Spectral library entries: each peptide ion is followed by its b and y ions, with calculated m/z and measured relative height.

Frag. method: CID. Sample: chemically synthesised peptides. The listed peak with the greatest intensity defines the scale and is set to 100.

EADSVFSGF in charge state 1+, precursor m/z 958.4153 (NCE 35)
310.140 <2%> "y3"
316.114 <4%> "b3"
403.146 <17%> "b4"
457.208 <58%> "y4"
502.214 <56%> "b5"
556.277 <14%> "y5"
649.283 <69%> "b6"
736.315 <100%> "b7"
758.336 <9%> "y7"
793.336 <89%> "b8"
829.373 <2%> "y8"

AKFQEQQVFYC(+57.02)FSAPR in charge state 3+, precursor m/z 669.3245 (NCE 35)
200.139 <6%> "b2"
238.137 <3%> "b4++"
272.172 <38%> "y2"
289.158 <8%> "y5++"
302.658 <2%> "b5++"
343.209 <69%> "y3"
347.208 <6%> "b3"
366.687 <5%> "b6++"
369.174 <17%> "y6++"
430.241 <71%> "y4"
450.705 <34%> "y7++"
475.266 <11%> "b4"
480.251 <26%> "b8++"
524.239 <55%> "y8++"
553.785 <43%> "b9++"
573.774 <20%> "y9++"
577.309 <88%> "y5"
604.309 <26%> "b5"
635.317 <69%> "b10++"
637.803 <51%> "y10++"
701.832 <14%> "y11++"
715.332 <45%> "b11++"
732.367 <14%> "b6"
737.340 <86%> "y6"
766.354 <18%> "y12++"
788.866 <46%> "b12++"
830.383 <11%> "y13++"
832.382 <100%> "b13++"
860.426 <37%> "b7"
867.901 <82%> "b14++"
900.403 <66%> "y7"
903.917 <12%> "y14++"
916.427 <9%> "b15++"
959.495 <31%> "b8"
967.965 <6%> "y15++"
1047.472 <51%> "y8"
1106.563 <32%> "b9"
1146.540 <8%> "y9"
1269.626 <6%> "b10"
1429.657 <3%> "b11"

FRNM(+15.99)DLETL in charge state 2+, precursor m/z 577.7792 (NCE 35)
233.150 <43%> "y2"
304.177 <4%> "b2"
362.192 <6%> "y3"
397.187 <3%> "b6++"
418.220 <5%> "b3"
461.708 <5%> "b7++"
475.276 <3%> "y4"
504.245 <32%> "y8++"
512.232 <100%> "b8++"
565.255 <5%> "b4"
590.303 <1%> "y5"
680.282 <6%> "b5"
737.339 <1%> "y6"
793.366 <25%> "b6"
851.382 <4%> "y7"
922.409 <90%> "b7"
1023.456 <6%> "b8"

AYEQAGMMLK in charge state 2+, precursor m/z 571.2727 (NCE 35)
235.108 <37%> "b2"
260.197 <10%> "y2"
364.150 <17%> "b3"
389.701 <1%> "y7++"
391.237 <41%> "y3"
454.222 <33%> "y8++"
492.209 <15%> "b4"
522.278 <16%> "y4"
535.754 <16%> "y9++"
563.246 <75%> "b5"
579.299 <67%> "y5"
620.267 <8%> "b6"
650.336 <51%> "y6"
751.308 <20%> "b7"
778.395 <56%> "y7"
882.348 <15%> "b8"
907.438 <100%> "y8"
995.432 <39%> "b9"

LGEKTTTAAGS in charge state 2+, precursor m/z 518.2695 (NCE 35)
163.071 <9%> "y2"
171.113 <3%> "b2"
234.108 <9%> "y3"
300.155 <6%> "b3"
305.146 <7%> "y4"
315.676 <3%> "b6++"
401.719 <6%> "b8++"
406.193 <17%> "y5"
428.250 <36%> "b4"
433.217 <2%> "y9++"
437.237 <43%> "b9++"
461.727 <5%> "y10++"
465.748 <100%> "b10++"
507.241 <7%> "y6"
529.298 <5%> "b5"
608.289 <18%> "y7"
630.346 <13%> "b6"
731.393 <15%> "b7"
736.384 <8%> "y8"
802.430 <55%> "b8"
865.426 <6%> "y9"
873.468 <82%> "b9"
922.448 <5%> "y10"
930.489 <8%> "b10"

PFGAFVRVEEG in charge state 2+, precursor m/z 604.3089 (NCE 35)
245.128 <8%> "b2"
302.150 <7%> "b3"
373.187 <9%> "b4"
388.216 <2%> "b7++"
433.193 <1%> "y4"
437.750 <2%> "b8++"
482.248 <5%> "y9++"
502.272 <16%> "b9++"
520.255 <7%> "b5"
555.783 <100%> "y10++"
566.793 <26%> "b10++"
589.294 <11%> "y5"
619.324 <4%> "b6"
688.362 <15%> "y6"
775.425 <5%> "b7"
835.431 <24%> "y7"
874.493 <4%> "b8"
906.468 <8%> "y8"
963.489 <46%> "y9"
1003.536 <7%> "b9"
1110.558 <9%> "y10"

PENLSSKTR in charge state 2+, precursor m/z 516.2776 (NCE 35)
175.119 <8%> "y1"
227.103 <37%> "b2"
276.167 <11%> "y2"
341.146 <48%> "b3"
346.208 <2%> "y6++"
378.698 <2%> "b7++"
403.230 <61%> "y7++"
404.262 <9%> "y3"
429.222 <3%> "b8++"
454.230 <23%> "b4"
467.751 <20%> "y8++"
491.294 <47%> "y4"
541.262 <5%> "b5"
578.326 <100%> "y5"
628.294 <7%> "b6"
691.410 <38%> "y6"
756.389 <6%> "b7"
805.453 <91%> "y7"
857.436 <3%> "b8"
934.495 <14%> "y8"

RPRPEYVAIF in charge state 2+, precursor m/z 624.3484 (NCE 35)
254.161 <9%> "b2"
279.170 <6%> "y2"
318.682 <11%> "b5++"
350.207 <5%> "y3"
400.214 <6%> "b6++"
410.262 <6%> "b3"
449.276 <16%> "y4"
485.267 <98%> "b8++"
507.315 <1%> "b4"
541.809 <100%> "b9++"
612.339 <2%> "y5"
636.358 <5%> "b5"
799.421 <1%> "b6"
838.435 <3%> "y7"
898.489 <5%> "b7"
969.526 <12%> "b8"
994.536 <10%> "y8"
1082.611 <4%> "b9"
1091.588 <7%> "y9"

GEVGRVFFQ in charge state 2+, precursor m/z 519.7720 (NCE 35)
147.076 <4%> "y1"
187.071 <15%> "b2"
286.140 <12%> "b3"
294.145 <78%> "y2"
343.161 <3%> "b4"
426.740 <100%> "y7++"
441.213 <32%> "y3"
446.737 <14%> "b8++"
491.261 <9%> "y8++"
499.262 <15%> "b5"
540.282 <9%> "y4"
598.331 <34%> "b6"
696.383 <5%> "y5"
745.399 <93%> "b7"
753.404 <51%> "y6"
852.473 <27%> "y7"
892.468 <78%> "b8"

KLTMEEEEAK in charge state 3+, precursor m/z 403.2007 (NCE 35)
147.113 <6%> "y1"
218.150 <13%> "y2"
237.641 <6%> "b4++"
238.621 <8%> "y4++"
242.186 <22%> "b2"
302.162 <63%> "b5++"
303.142 <28%> "y5++"
343.234 <35%> "b3"
347.193 <29%> "y3"
366.683 <63%> "b6++"
367.664 <30%> "y6++"
431.205 <27%> "b7++"
433.184 <9%> "y7++"
474.274 <100%> "b4"
476.235 <78%> "y4"
483.708 <9%> "y8++"
495.726 <14%> "b8++"
531.245 <13%> "b9++"
540.250 <6%> "y9++"
603.317 <36%> "b5"
605.278 <92%> "y5"
732.360 <7%> "b6"
734.320 <17%> "y6"

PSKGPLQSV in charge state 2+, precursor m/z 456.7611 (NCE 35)
185.092 <14%> "b2"
205.118 <57%> "y2"
290.676 <4%> "b6++"
313.187 <28%> "b3"
333.177 <24%> "y3"
354.706 <33%> "b7++"
370.208 <11%> "b4"
398.222 <57%> "b8++"
446.261 <2%> "y4"
467.261 <2%> "b5"
543.314 <13%> "y5"
580.345 <37%> "b6"
600.335 <32%> "y6"
708.404 <100%> "b7"
728.430 <41%> "y7"
795.436 <6%> "b8"
815.462 <48%> "y8"

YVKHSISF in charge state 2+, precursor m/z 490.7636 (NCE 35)
166.086 <24%> "y1"
253.118 <68%> "y2"
263.139 <22%> "b2"
308.166 <2%> "b5++"
359.698 <11%> "y6++"
364.708 <10%> "b6++"
366.202 <3%> "y3"
391.234 <8%> "b3"
408.224 <52%> "b7++"
409.232 <16%> "y7++"
453.234 <2%> "y4"
528.293 <3%> "b4"
590.293 <19%> "y5"
615.325 <10%> "b5"
718.388 <100%> "y6"
728.409 <69%> "b6"
815.441 <14%> "b7"
817.457 <5%> "y7"

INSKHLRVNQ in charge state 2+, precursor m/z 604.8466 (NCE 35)
228.134 <5%> "b2"
261.119 <3%> "y2"
315.166 <4%> "b3"
360.188 <3%> "y3"
383.720 <3%> "y6++"
425.256 <16%> "b7++"
443.261 <10%> "b4"
447.767 <6%> "y7++"
474.791 <10%> "b8++"
491.283 <33%> "y8++"
516.289 <21%> "y4"
531.812 <48%> "b9++"
548.305 <22%> "y9++"
580.320 <19%> "b5"
629.373 <34%> "y5"
693.404 <16%> "b6"
766.432 <100%> "y6"
849.505 <6%> "b7"
894.527 <9%> "y7"
948.574 <15%> "b8"
981.559 <10%> "y8"
1062.617 <14%> "b9"